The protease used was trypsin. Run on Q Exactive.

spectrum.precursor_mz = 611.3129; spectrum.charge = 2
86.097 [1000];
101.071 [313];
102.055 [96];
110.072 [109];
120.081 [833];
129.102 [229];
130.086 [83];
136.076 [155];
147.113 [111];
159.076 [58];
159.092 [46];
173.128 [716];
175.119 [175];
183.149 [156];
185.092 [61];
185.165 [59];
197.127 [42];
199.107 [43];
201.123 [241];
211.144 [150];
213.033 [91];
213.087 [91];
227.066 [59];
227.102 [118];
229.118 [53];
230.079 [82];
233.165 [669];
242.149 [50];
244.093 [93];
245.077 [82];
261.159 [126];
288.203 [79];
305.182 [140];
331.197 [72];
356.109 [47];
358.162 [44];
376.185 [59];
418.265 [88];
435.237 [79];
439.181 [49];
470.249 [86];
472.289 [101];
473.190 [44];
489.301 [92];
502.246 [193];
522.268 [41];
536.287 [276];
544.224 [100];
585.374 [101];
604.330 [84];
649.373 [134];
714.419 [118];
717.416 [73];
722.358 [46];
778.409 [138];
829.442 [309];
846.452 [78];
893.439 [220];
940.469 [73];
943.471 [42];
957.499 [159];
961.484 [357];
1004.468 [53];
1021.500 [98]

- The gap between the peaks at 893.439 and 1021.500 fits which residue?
  Difference 128.061, in line with glutamine (Q) (residue mass 128.059).

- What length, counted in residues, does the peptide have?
  Residues: 10.

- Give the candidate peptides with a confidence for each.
  SLQDELTM(ox)LR (99%)

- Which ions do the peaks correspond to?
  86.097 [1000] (imm(L/I));
101.071 [313] (imm(Q));
102.055 [96] (imm(E));
110.072 [109] (?);
120.081 [833] (?);
129.102 [229] (?);
130.086 [83] (?);
136.076 [155] (?);
147.113 [111] (?);
159.076 [58] (?);
159.092 [46] (?);
173.128 [716] (a(2)+);
175.119 [175] (y(1)+);
183.149 [156] (?);
185.092 [61] (?);
185.165 [59] (?);
197.127 [42] (?);
199.107 [43] (?);
201.123 [241] (b(2)+);
211.144 [150] (?);
213.033 [91] (?);
213.087 [91] (?);
227.066 [59] (?);
227.102 [118] (?);
229.118 [53] (?);
230.079 [82] (?);
233.165 [669] (?);
242.149 [50] (?);
244.093 [93] (?);
245.077 [82] (?);
261.159 [126] (?);
288.203 [79] (y(2)+);
305.182 [140] (?);
331.197 [72] (?);
356.109 [47] (?);
358.162 [44] (DEL internal);
376.185 [59] (?);
418.265 [88] (?);
435.237 [79] (y(3)+);
439.181 [49] (?);
470.249 [86] (?);
472.289 [101] (y(4)-CH4SO+);
473.190 [44] (?);
489.301 [92] (?);
502.246 [193] (y(8)-H2O++);
522.268 [41] (?);
536.287 [276] (y(4)+);
544.224 [100] (?);
585.374 [101] (y(5)-CH4SO+);
604.330 [84] (?);
649.373 [134] (y(5)+);
714.419 [118] (y(6)-CH4SO+);
717.416 [73] (?);
722.358 [46] (?);
778.409 [138] (y(6)+);
829.442 [309] (y(7)-CH4SO+);
846.452 [78] (?);
893.439 [220] (y(7)+);
940.469 [73] (?);
943.471 [42] (?);
957.499 [159] (y(8)-CH4SO+);
961.484 [357] (?);
1004.468 [53] (y(8)-NH3+);
1021.500 [98] (y(8)+)

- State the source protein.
  Periplakin isoform X1 (ppl, A0AC58IPA3), residues 1219 to 1228.

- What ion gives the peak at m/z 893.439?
  The signal at m/z 893.439 is annotated y(7)+: the last 7 residues (DELTMLR), charge 1+.

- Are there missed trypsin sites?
  No, none.